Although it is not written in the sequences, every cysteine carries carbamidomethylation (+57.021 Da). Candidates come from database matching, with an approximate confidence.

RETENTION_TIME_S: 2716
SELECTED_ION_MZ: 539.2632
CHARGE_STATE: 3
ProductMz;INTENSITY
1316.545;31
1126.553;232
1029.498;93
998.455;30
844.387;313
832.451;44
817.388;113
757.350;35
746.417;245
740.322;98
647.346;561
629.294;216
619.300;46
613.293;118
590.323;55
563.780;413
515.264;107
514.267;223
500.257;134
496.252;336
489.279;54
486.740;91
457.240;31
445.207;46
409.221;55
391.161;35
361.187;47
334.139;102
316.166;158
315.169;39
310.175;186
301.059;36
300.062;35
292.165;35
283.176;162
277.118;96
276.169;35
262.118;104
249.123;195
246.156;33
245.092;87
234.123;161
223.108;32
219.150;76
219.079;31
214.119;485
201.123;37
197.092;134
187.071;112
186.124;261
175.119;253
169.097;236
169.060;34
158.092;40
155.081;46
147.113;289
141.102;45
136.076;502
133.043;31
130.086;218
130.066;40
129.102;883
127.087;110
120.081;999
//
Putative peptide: VNFEPGKSQN(+0.98)GFYK
Certainty: 99%
Mods: deamidation on N10; Calculated mass: 1614.7678 Da; Error: -0.0 ppm; Share of listed intensity explained: 71%; Backbone bonds with an ion: 12 of 13; Protein match: Uncharacterized protein (DPMN_187041, A0A9D4I8P9); Residues: 180-193; Taxon: Dreissena polymorpha; Neutral mass: 1614.768 Da
Marked peaks: {"immonium F": 120.081, "int PG-CO": 127.087, "y1-H2O": 129.102, "y1-NH3": 130.086, "immonium Y": 136.076, "y1": 147.113, "int PG": 155.081, "a2": 186.124, "b2-NH3": 197.092, "b2": 214.119, "int NF-CO": 234.123, "y4-NH3++": 249.123, "int NF": 262.118, "int FE": 277.118, "int PGK": 283.176, "y2-H2O": 292.165, "y2": 310.175, "b3": 361.187, "int NFE": 391.161, "y3": 457.240, "y8++": 486.740, "y4-H2O": 496.252, "y4": 514.267, "y10++": 563.780, "int PGKSQN(+0.98)": 613.293, "y11-H2O++": 619.300, "y5": 629.294, "y6-NH3": 740.322, "y6": 757.350, "y7": 844.387, "y9": 1029.498, "y10": 1126.553}

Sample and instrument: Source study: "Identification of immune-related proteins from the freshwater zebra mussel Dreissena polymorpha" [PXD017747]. The sample was obtained from Dreissena polymorpha. Enzyme: trypsin. For these measurements the instrument was Q Exactive HF.